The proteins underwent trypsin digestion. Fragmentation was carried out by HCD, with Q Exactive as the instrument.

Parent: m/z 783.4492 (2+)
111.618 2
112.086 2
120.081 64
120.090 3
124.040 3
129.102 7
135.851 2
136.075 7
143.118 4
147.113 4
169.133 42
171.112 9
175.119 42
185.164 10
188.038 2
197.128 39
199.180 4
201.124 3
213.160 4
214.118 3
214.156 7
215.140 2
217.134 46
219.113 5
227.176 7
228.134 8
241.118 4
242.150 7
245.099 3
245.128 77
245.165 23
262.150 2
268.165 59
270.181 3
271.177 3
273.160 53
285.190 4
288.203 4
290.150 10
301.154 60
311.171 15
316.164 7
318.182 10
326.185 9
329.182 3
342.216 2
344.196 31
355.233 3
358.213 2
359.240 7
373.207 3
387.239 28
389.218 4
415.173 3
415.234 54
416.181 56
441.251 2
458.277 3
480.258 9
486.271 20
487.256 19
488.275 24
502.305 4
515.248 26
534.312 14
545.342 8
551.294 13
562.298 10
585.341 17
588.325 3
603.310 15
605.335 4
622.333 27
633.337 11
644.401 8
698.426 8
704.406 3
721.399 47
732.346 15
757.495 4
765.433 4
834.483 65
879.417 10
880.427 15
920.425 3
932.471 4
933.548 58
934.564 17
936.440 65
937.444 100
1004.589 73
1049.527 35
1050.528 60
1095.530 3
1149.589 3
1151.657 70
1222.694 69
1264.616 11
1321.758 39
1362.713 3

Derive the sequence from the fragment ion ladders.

The precursor appears at m/z 783.4492 with charge 2+; its neutral mass is 1564.884 Da.

y ladder, read from the C-terminal end, beginning with water plus a proton (19.018):
y1 175.119: +156.101 = R
y2 262.150: +87.031 = S
y4 480.258: +218.108 = possibly A + F
y5 551.294: +71.036 = A
y6 622.333: +71.039 = A
y7 721.399: +99.066 = V
y8 834.483: +113.084 = L/I
y9 933.548: +99.065 = V
y10 1004.589: +71.041 = A
y11 1151.657: +147.068 = F
y12 1222.694: +71.037 = A
y13 1321.758: +99.064 = V
The last y ion falls 244.13 short of MH+, which corresponds to possibly F + P, or L/I + M

Starting from a proton (1.007), the b series reads from the N-terminus:
b2 245.128: +244.121 = possibly F + P, or L/I + M
b3 344.196: +99.068 = V
b4 415.234: +71.038 = A
b5 562.298: +147.064 = F
b6 633.337: +71.039 = A

These singly charged ions give only part of the sequence: [244.121 Da]VAFAVLVAA[218.108 Da]SR. L is written for L/I.

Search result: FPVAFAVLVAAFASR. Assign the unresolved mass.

244.121 Da is FP, whose residues add up to 244.121.
218.108 Da is FA, whose residues add up to 218.106.
Calculated mass 1564.877 Da; observed 1564.884 Da.

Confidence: very strong
Peak labels:
112.086,imm. R-NH3
120.081,imm. F
143.118,VA-CO internal
169.133,PV-CO internal
171.112,VA internal
175.119,y1
185.164,VL-CO internal
197.128,PV internal
213.160,VL internal
217.134,a2
219.113,AF internal
242.150,VAA internal
245.128,b2
262.150,y2
268.165,PVA internal
290.150,AFA internal
316.164,y3-NH3
318.182,VAF internal
326.185,b3-H2O
344.196,b3
355.233,LVAA internal
387.239,a4
389.218,VAFA internal
415.234,b4
458.277,y9-H2O++
480.258,y4
486.271,PVAFA internal
551.294,y5
562.298,b5
585.341,PVAFAV internal
622.333,y6
633.337,b6
721.399,y7
834.483,y8
933.548,y9
1004.589,y10
1151.657,y11
1222.694,y12
1321.758,y13